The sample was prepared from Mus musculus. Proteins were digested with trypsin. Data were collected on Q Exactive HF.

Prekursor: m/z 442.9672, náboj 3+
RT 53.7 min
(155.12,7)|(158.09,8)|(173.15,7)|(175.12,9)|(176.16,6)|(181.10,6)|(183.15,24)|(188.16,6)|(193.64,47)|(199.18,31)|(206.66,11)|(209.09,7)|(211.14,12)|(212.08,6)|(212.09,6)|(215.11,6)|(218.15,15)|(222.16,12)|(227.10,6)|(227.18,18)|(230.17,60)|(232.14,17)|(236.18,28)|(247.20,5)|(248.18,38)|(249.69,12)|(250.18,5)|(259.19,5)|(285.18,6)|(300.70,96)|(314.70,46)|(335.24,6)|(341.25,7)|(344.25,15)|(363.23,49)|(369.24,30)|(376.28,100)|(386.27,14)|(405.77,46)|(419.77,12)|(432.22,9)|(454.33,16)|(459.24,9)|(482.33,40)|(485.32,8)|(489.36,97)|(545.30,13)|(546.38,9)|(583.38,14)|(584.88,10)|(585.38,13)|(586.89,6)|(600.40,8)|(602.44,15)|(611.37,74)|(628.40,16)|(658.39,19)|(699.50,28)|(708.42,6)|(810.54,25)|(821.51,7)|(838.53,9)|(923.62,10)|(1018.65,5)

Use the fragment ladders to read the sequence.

Converting the precursor at m/z 442.9672 (3+) to neutral mass gives 1325.880 Da.

y series, reading in from the C-terminus, initial value water plus a proton (19.018):
y1 376.28: +357.26 = K(+229.16)
y2 489.36: +113.08 = L/I
y3 602.44: +113.08 = L/I
y4 699.50: +97.06 = P
Beyond the last y ion, up to the whole peptide (MH+): 627.39 = a gap (residues unknown)

b ions read from the N-terminal end; the starting point is a proton (1.007):
b1 386.27: +385.26 = R with the terminal +229.16
b3 628.40: +242.13 = a gap that may be E + L/I (this step gives no order)
b5 838.53: +210.13 = a gap that may be L/I + P (this step gives no order)
From the last b ion to the whole peptide (MH+, less water): 470.35 = a gap that may be K(+229.16) + L/I (this step gives no order)

That gives (+229.16)-R<242.13>PLLK(+229.16); these steps do not settle the rest. L stands for leucine or isoleucine, which have the same mass.

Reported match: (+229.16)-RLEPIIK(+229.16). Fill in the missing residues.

LE weighs 242.127, for the gap of 242.13.
Whole peptide: calculated 1325.880 Da, measured 1325.880.

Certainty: 99%
Peaks accounted for:
| m/z | ion |
|---|---|
| 183.15 | internal PI-CO |
| 193.64 | b(1)(2+) |
| 199.18 | internal II-CO |
| 209.09 | internal EP-H2O |
| 211.14 | internal PI |
| 227.10 | internal EP |
| 227.18 | internal II |
| 230.17 | intact tag |
| 250.18 | b(2)(2+) |
| 314.70 | b(3)(2+) |
| 363.23 | b(4)(2+) |
| 376.28 | y(1) |
| 386.27 | b(1) |
| 419.77 | b(5)(2+) |
| 482.33 | b(2)-NH3 |
| 489.36 | y(2) |
| 600.40 | a(3) |
| 602.44 | y(3) |
| 611.37 | b(3)-NH3 |
| 628.40 | b(3) |
| 699.50 | y(4) |
| 708.42 | b(4)-NH3 |
| 810.54 | a(5) |
| 821.51 | b(5)-NH3 |
| 838.53 | b(5) |